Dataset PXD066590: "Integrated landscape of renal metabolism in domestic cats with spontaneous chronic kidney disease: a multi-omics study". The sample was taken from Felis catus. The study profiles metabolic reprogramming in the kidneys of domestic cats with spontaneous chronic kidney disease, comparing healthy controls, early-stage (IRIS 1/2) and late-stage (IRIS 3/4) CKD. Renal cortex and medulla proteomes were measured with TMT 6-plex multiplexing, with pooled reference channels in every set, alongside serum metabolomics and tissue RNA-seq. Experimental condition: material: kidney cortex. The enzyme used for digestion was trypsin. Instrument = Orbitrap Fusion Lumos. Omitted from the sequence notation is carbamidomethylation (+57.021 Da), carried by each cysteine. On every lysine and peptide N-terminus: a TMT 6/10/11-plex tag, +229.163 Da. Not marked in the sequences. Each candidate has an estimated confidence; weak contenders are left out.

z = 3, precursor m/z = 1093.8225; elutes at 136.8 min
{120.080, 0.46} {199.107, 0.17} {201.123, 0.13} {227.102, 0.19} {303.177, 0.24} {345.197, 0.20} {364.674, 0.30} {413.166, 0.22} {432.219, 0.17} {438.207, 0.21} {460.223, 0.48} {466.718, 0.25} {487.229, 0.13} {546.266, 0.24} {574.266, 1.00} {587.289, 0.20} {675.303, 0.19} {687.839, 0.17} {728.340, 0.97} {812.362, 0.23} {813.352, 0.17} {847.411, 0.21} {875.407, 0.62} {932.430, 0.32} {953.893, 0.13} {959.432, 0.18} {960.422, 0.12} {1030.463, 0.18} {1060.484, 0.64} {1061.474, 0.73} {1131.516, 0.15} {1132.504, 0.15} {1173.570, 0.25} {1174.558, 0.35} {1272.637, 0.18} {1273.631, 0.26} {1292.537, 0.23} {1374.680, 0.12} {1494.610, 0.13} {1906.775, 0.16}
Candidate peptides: unassigned